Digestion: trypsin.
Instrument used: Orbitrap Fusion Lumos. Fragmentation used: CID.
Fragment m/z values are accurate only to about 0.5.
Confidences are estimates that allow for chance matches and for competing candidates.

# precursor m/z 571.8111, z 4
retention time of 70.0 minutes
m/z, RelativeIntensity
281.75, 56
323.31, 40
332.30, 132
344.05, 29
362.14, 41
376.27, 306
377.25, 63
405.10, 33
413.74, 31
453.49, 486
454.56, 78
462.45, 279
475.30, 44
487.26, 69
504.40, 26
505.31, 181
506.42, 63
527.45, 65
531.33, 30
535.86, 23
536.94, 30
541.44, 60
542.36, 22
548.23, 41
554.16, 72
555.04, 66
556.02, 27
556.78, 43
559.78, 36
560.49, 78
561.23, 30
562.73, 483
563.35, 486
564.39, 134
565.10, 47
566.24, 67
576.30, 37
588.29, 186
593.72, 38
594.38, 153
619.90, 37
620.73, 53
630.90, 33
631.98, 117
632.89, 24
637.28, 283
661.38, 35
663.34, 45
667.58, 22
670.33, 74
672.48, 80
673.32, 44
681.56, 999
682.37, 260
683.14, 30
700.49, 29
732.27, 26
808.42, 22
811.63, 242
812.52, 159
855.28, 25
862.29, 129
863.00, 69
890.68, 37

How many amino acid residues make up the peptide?
Its length is 15 residues.

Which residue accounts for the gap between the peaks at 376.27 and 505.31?
Gap of 129.04 observed, consistent with residue mass 129.04 for glutamate (E).

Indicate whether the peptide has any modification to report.
Yes: a TMT 6/10/11-plex tag on K3 and a TMT 6/10/11-plex tag on K15.

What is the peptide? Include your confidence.
EFK[TMT6plex]DREDLVPYTGEK[TMT6plex]
Estimated probability: 99%

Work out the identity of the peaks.
332.30  y(4)(2+)
376.27  y(1)
377.25  y(1) isotope
453.49  b(5)(2+)
462.45  y(6)(2+)
505.31  y(2)
506.42  y(2) isotope
594.38  b(13)(3+)
631.98  b(8)(2+)
637.28  b(14)(3+)
663.34  y(4)
672.48  b(9)-H2O(2+)
681.56  b(9)(2+)
811.63  b(11)(2+)
862.29  b(12)(2+)

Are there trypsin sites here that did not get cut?
2 missed, following K3 and R5.

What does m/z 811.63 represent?
Ion: b(11)(2+). m/z: 811.63. Corresponds to the first 11 residues (EFKDREDLVPY), charge 2+.